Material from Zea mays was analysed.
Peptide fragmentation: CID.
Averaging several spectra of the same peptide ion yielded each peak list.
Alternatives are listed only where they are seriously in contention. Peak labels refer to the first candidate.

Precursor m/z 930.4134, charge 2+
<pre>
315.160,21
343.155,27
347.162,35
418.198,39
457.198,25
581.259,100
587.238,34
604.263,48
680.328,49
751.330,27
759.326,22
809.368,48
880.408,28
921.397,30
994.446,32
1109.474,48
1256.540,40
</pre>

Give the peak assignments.
347.162 [y3], 418.198 [y4], 581.259 [y5], 680.328 [y6], 809.368 [y7], 880.408 [y8], 994.446 [y9], 1109.474 [y10], 1256.540 [y11], 759.326 [y13++], 343.155 [b4], 457.198 [b5], 604.263 [b6], 751.330 [b7], 587.238 [b6-NH3], 315.160 [a4], 921.397 [precursor-H2O++]

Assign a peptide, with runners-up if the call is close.
DAGVNFFDNAEVYAN[Deamidated]GR 99%

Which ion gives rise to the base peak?
m/z 581.259: y5, the last 5 residues (YANGR), charge 1+.